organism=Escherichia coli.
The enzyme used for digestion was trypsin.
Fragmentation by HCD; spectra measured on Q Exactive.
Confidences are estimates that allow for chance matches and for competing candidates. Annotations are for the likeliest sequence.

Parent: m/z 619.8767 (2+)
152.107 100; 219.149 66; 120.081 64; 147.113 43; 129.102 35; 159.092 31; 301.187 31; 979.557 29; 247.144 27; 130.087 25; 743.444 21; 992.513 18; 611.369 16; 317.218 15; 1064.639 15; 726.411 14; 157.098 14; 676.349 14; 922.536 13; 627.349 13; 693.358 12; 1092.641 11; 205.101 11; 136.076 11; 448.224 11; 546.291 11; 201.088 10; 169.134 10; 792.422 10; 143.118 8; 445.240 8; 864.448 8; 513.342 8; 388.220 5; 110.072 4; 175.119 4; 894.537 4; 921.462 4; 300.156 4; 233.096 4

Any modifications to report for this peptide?
Yes, record crotonylation on K7.

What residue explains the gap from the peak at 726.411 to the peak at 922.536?
The residue mass of lysine (K) with crotonylation is 196.121, which matches the gap of 196.125.

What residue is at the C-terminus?
K, lysine.

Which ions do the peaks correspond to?
| m/z | ion |
|---|---|
| 147.113 | y1 |
| 317.218 | y3 |
| 513.342 | y4 |
| 627.349 | b5 |
| 726.411 | b6 |
| 922.536 | b7 |
| 979.557 | b8 |
| 1092.641 | b9 |
| 129.102 | y1-H2O |
| 130.087 | y1-NH3 |
| 1064.639 | y9-H2O |
| 894.537 | a7 |
| 611.369 | p-NH3++ |

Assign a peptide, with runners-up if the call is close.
{"RVEIEVK[Crotonyl]GIK": 0.99}